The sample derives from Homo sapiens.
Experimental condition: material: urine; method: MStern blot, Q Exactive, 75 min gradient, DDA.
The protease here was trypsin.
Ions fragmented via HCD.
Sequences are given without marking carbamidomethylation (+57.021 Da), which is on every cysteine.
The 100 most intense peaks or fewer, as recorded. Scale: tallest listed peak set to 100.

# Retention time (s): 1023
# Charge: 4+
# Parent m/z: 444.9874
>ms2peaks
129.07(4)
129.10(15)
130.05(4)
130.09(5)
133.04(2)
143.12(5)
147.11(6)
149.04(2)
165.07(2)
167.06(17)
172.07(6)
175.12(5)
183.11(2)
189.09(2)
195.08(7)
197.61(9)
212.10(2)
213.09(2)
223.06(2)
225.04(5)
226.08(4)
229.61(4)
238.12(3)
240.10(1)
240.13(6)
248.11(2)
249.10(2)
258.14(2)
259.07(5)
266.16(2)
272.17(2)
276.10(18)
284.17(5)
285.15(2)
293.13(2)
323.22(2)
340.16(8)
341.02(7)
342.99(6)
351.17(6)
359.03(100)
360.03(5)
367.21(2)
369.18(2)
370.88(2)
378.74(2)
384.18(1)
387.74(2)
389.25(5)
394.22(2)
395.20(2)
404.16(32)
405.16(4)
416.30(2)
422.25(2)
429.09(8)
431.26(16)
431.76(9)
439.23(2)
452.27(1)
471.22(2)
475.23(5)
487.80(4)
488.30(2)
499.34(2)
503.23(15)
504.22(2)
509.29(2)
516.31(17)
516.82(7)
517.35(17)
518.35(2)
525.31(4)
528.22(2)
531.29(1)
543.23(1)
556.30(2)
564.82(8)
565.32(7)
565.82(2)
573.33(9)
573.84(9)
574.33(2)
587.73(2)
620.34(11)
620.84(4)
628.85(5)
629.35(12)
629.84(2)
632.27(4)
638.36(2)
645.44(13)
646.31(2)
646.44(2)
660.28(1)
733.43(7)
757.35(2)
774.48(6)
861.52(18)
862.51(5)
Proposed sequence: M[Oxidation]QQVENGLSEKTLRK (0.99)
Modifications: oxidation on M1 | Matched intensity: 51% | From protein: Plasma serine protease inhibitor (SERPINA5, P05154) | Taxon: Homo sapiens | Measured neutral mass: 1775.920 Da
Fragment annotation:
  147.11 y1
  416.30 y3
  517.35 y4
  645.44 y5
  323.22 y5++
  774.48 y6
  387.74 y6++
  861.52 y7
  431.26 y7++
  487.80 y8++
  516.31 y9++
  573.33 y10++
  276.10 b2
  404.16 b3
  503.23 b4
  632.27 b5
  129.10 y1-H2O
  130.09 y1-NH3
  499.34 y4-H2O
  378.74 y6-H2O++
  422.25 y7-H2O++
  564.82 y10-NH3++
  628.85 y11-H2O++
  629.35 y11-NH3++
  212.10 b2-CH4SO
  259.07 b2-NH3
  340.16 b3-CH4SO
  439.23 b4-CH4SO
  475.23 a4
  240.13 internal-GLS-H2O
  258.14 internal-GLS
  285.15 internal-NGL
  471.22 internal-QVEN
  405.16 b3 isotope
  431.76 y7++ isotope
  488.30 y8++ isotope
  516.82 y9++ isotope
  518.35 y4 isotope
  565.32 y10-NH3++ isotope
  565.82 y10-NH3++ 2nd isotope
  573.84 y10++ isotope
  629.84 y11-NH3++ isotope
  646.44 y5 isotope
  862.51 y7 isotope